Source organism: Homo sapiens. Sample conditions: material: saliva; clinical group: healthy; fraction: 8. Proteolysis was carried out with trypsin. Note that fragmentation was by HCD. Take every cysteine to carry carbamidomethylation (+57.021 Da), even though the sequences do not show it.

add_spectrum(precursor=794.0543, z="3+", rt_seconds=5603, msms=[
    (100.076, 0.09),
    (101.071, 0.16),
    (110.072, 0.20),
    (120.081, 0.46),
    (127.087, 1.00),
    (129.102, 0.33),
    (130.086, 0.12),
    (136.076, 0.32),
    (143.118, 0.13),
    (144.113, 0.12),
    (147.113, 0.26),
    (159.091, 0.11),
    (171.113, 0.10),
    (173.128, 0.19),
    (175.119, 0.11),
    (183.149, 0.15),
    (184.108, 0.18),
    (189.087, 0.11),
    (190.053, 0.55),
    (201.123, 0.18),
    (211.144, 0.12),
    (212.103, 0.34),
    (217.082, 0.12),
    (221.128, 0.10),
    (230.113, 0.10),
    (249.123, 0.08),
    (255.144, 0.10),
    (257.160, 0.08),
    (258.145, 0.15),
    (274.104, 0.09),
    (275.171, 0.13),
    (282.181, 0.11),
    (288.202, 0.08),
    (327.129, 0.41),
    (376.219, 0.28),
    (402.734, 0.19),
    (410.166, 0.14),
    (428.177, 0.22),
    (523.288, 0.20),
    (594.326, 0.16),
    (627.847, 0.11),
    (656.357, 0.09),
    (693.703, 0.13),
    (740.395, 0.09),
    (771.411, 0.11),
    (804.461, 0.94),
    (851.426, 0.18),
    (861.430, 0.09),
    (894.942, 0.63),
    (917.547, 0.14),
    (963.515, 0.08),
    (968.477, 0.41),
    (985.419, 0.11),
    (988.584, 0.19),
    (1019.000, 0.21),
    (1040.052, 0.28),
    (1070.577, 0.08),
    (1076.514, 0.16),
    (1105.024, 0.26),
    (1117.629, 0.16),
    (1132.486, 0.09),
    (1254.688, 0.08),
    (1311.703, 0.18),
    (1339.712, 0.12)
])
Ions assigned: 147.113 (y1); 275.171 (y2); 376.219 (y3); 523.288 (y4); 594.326 (y5); 804.461 (y7); 402.734 (y7++); 917.547 (y8); 988.584 (y9); 1117.629 (y10); 1254.688 (y11); 627.847 (y11++); 1311.703 (y12); 656.357 (y12++); 771.411 (y14++); 851.426 (y15++); 894.942 (y16++); 968.477 (y17++); 1019.000 (y18++); 1076.514 (y19++); 1105.024 (y20++); 129.102 (y1-H2O); 130.086 (y1-NH3); 257.160 (y2-H2O); 258.145 (y2-NH3); 212.103 (b2-NH3); 327.129 (b3-NH3); 428.177 (b4-NH3); 144.113 (a1); 183.149 (internal LP-CO); 189.087 (internal DT-CO); 211.144 (internal LP); 217.082 (internal DT); 221.128 (internal TF-CO); 230.113 (internal TQ); 249.123 (internal TF); 274.104 (internal GDT); 282.181 (internal ALP); 101.071 (imm(Q)); 110.072 (imm(H)); 120.081 (imm(F))
Peptide: [+43.0058]-KGDTFSCMVGHEALPLAFTQK
Est. probability: 98%
PTMs: carbamylation on the N-terminus
Molecular formula: C104H162N28O32S2
Monoisotopic mass: 2379.1351 Da
Precursor error: +2.5 ppm
Explained intensity: 67%
Observed mass: 2379.141 Da
Residues the ladder does not order: M8-V9, P15-L16